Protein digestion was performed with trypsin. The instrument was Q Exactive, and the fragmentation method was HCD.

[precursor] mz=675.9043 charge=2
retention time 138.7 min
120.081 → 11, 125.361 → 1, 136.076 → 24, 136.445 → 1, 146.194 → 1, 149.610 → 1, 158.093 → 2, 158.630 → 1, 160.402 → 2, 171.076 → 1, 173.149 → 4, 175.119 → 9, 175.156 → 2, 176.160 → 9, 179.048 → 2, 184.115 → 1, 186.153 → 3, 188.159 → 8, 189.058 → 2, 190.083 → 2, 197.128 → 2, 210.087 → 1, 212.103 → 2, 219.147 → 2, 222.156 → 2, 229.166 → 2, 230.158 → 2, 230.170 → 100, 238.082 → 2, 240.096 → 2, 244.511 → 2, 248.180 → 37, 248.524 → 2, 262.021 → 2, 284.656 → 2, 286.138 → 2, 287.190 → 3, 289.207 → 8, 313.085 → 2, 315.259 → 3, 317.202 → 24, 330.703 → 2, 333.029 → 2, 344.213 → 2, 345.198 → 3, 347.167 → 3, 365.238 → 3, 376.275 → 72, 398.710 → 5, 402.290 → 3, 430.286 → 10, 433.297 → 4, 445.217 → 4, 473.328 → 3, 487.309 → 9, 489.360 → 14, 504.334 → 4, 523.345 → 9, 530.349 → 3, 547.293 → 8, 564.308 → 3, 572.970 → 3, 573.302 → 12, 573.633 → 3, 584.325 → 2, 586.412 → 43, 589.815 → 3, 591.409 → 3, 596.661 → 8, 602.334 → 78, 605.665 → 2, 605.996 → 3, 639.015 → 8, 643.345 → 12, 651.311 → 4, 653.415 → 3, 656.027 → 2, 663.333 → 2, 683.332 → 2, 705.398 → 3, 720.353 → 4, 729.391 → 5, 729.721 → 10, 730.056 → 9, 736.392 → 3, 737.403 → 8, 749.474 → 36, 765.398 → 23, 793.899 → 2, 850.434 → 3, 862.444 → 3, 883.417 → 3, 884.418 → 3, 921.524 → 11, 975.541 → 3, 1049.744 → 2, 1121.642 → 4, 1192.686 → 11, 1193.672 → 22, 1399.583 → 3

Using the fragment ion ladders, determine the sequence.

Precursor at m/z 675.9043 and 2+, hence neutral mass 1349.794 Da.

The y ladder begins at 19.018 (water plus a proton) and is read from the C-terminus:
y1 376.275: +357.257 = K(+229.16)
y2 489.360: +113.085 = L/I
y3 586.412: +97.052 = P
y4 749.474: +163.062 = Y
y6 921.524: +172.050 = a gap that may be D + G (this step gives no order)
Beyond the last y ion, up to the whole peptide (MH+): 429.28 = a gap that may be L/I + S, or T + V, after taking off the terminal +229.16 (this step gives no order)

The b series is read from the N-terminus and starts from a proton (1.007):
b1 317.202: +316.195 = S with the terminal +229.16
b2 430.286: +113.084 = L/I
b3 487.309: +57.023 = G
b4 602.334: +115.025 = D
b5 765.398: +163.064 = Y
b6 862.444: +97.046 = P
b7 975.541: +113.097 = L/I
Subtract the last b ion from the whole peptide (MH+, less water): 357.25 = K(+229.16)

matched_peptide = [TMT6plex]-SLGDYPLK[TMT6plex]; calculated_mass = 1349.796 Da. Caveat: nothing in these steps tells L from I.

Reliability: 99%
Identified fragments: 376.275 (y(1)); 489.360 (y(2)); 586.412 (y(3)); 749.474 (y(4)); 921.524 (y(6)); 317.202 (b(1)); 430.286 (b(2)); 487.309 (b(3)); 602.334 (b(4)); 765.398 (b(5)); 862.444 (b(6)); 975.541 (b(7)); 584.325 (b(4)-H2O); 289.207 (a(1)); 402.290 (a(2)); 737.403 (a(5)); 286.138 (int. LGD); 136.076 (imm Y); 230.170 (intact tag)